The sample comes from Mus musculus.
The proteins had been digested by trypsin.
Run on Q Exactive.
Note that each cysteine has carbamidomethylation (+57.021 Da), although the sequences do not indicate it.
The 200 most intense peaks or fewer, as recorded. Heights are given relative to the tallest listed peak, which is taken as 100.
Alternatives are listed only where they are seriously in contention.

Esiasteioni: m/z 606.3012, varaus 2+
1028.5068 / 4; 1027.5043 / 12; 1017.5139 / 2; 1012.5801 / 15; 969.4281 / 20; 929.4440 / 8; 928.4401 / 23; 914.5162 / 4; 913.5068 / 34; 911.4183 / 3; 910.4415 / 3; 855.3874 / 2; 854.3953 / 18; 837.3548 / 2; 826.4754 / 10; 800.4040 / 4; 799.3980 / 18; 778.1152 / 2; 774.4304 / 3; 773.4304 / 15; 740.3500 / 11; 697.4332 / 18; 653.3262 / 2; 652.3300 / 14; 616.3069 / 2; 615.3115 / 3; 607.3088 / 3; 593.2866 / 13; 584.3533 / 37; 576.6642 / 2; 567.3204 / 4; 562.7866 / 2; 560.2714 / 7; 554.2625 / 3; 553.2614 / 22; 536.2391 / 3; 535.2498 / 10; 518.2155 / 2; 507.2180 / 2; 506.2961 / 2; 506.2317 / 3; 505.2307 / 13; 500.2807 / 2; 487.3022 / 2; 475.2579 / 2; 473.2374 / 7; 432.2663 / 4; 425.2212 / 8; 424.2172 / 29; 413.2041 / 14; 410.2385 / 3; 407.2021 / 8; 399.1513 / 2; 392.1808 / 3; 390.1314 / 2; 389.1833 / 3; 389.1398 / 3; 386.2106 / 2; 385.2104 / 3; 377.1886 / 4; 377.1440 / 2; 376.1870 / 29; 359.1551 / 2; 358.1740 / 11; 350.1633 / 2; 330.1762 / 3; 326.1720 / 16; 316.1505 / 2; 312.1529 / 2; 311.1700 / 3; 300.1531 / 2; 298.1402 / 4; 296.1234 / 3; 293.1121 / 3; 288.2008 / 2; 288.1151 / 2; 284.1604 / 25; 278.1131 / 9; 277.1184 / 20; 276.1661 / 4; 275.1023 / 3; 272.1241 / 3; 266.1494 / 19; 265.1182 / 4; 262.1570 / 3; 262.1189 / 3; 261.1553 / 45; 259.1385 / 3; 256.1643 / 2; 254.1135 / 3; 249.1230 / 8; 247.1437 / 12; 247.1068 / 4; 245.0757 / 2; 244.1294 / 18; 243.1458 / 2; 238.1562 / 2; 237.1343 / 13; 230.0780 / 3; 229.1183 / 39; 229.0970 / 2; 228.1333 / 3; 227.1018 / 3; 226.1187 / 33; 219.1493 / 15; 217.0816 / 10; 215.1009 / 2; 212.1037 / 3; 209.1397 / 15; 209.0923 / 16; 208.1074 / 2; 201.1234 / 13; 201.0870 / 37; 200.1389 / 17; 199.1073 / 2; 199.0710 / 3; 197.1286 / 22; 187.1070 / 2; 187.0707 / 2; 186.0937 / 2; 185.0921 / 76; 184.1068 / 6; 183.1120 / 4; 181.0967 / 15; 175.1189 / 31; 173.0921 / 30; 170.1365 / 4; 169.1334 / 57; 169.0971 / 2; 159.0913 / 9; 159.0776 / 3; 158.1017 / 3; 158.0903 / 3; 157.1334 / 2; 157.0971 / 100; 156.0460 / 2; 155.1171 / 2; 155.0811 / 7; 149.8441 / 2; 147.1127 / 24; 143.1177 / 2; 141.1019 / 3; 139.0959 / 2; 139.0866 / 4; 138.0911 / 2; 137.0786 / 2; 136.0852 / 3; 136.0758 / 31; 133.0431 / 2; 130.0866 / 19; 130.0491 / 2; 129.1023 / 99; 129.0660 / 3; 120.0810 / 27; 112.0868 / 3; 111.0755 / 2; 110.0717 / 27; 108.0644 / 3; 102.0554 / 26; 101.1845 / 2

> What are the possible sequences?
* SPVEFVEYNK [confident]

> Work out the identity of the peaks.
102.0554 = imm. E, 120.0810 = imm. F, 129.1023 = y1-H2O+, 130.0866 = y1-NH3+, 136.0758 = imm. Y, 137.0786 = imm. Y M+1, 147.1127 = y1+, 157.0971 = a2+, 158.1017 = a2+ M+1, 185.0921 = b2+, 186.0937 = b2+ M+1, 243.1458 = y2-H2O+, 244.1294 = y2-NH3+, 256.1643 = a3+, 261.1553 = y2+, 262.1570 = y2+ M+1, 266.1494 = b3-H2O+, 284.1604 = b3+, 326.1720 = internal PVE, 358.1740 = internal VEF-H2O, 376.1870 = internal VEF, 377.1886 = internal VEF M+1, 385.2104 = a4+, 392.1808 = internal VEY, 413.2041 = b4+, 424.2172 = y3+, 425.2212 = y3+ M+1, 473.2374 = internal PVEF, 475.2579 = internal VEFV, 505.2307 = internal EFVE, 506.2317 = internal EFVE M+1, 535.2498 = y4-H2O+, 536.2391 = y4-NH3+, 553.2614 = y4+, 554.2625 = y4+ M+1, 560.2714 = b5+, 562.7866 = y9++, 652.3300 = y5+, 799.3980 = y6+, 800.4040 = y6+ M+1, 911.4183 = y7-NH3+, 928.4401 = y7+, 929.4440 = y7+ M+1, 1027.5043 = y8+, 1028.5068 = y8+ M+1

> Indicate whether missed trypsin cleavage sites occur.
There are none.